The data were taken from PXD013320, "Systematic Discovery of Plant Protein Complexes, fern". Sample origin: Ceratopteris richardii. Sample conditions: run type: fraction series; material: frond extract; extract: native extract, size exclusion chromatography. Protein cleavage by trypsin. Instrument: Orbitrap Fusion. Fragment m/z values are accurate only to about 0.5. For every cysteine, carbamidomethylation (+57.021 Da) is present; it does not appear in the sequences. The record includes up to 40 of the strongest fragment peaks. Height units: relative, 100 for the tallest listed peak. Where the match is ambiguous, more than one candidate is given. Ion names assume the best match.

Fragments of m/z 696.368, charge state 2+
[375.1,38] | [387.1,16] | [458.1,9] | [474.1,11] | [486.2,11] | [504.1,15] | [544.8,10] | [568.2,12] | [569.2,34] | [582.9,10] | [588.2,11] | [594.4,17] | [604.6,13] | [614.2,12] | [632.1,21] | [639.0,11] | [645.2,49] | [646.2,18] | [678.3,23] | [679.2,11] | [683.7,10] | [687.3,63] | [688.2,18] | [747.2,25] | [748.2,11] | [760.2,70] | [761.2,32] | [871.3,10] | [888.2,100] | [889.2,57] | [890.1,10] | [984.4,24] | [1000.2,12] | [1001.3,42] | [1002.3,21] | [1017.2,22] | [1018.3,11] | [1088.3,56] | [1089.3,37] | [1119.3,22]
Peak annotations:
m/z 375.1: y_3 +TVR
m/z 474.1: y_4 +V
m/z 588.2: y_5 +N
m/z 645.2: y_6 +G
m/z 760.2: y_7 +D
m/z 888.2: y_8 +Q
m/z 1001.3: y_9 +L
m/z 1088.3: y_10 +S
m/z 544.8: y_10²⁺
m/z 594.4: y_11²⁺ +V
m/z 504.1: b_5
m/z 632.1: b_6 +Q
m/z 747.2: b_7 +D
m/z 1017.2: b_10 +GNV
m/z 984.4: y_9-NH3
m/z 486.2: b_5-H2O
m/z 614.2: b_6-H2O
m/z 687.3: precursor-H2O²⁺
m/z 646.2: y_6 isotope
m/z 748.2: b_7 isotope
m/z 761.2: y_7 isotope
m/z 889.2: y_8 isotope
m/z 1002.3: y_9 isotope
m/z 1018.3: b_10 isotope
m/z 1089.3: y_10 isotope
Shortlist:
1. FGVSLQDGNVTVR [firm, 99%]
PTMs: none; Formula: C60H98N18O20; Monoisotopic mass: 1390.7205 Da; Intensity explained: 78%; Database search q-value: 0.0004; Protein's organism: Ceratopteris richardii; Measured neutral mass: 1390.721 Da